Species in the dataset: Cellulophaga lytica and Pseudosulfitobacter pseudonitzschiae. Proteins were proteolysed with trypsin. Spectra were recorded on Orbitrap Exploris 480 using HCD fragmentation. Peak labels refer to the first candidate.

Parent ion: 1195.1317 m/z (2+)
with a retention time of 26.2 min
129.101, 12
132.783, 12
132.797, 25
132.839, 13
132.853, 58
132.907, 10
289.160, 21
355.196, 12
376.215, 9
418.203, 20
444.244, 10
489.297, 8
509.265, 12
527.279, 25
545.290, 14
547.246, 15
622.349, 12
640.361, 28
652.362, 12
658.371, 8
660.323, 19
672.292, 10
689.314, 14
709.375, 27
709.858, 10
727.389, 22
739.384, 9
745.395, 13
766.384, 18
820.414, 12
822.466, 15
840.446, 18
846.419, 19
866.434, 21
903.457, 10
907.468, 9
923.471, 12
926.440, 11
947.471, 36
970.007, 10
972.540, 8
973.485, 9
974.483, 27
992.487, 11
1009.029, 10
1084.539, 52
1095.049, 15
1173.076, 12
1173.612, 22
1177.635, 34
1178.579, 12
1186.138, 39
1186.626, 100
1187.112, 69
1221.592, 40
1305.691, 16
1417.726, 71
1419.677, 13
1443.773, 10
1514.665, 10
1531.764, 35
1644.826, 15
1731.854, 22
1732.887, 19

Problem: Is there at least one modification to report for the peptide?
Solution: No, nothing to report.

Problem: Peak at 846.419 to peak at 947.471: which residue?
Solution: The match is threonine (T): gap 101.052, residue mass 101.048.

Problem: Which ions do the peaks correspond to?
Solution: y3 +GGR (289.16), y4 +E (418.20), y5 +E (547.25), y6 +I (660.32), y8 +SV (846.42), y9 +T (947.47), y10 +H (1084.54), y11 +H (1221.59), y13 +PV (1417.73), y13²⁺ (709.38), y14 +N (1531.76), y14²⁺ (766.38), y15 +I (1644.83), y16 +S (1731.85), y16²⁺ (866.43), y18²⁺ +TL (973.49), y19²⁺ +A (1009.03), y21²⁺ +TA (1095.05), b5 (444.24), b6 +T (545.29), b7 +L (658.37), b8 +S (745.40), b10 +IN (972.54), b13 +PVH (1305.69), b4-H2O (355.20), b6-H2O (527.28), b7-H2O (640.36), b8-H2O (727.39), prec-H2O²⁺ (1186.14), prec-NH3²⁺ (1186.63)

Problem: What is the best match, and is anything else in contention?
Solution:
1. SLTAATLSINPVHHTSVIEEGGR | 99%

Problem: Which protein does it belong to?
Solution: Peptidase S41 (Celly_0152, F0RGG2, Cellulophaga lytica), residues 202 to 224.

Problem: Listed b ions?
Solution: b5, b6, b7, b8, b10 and b13.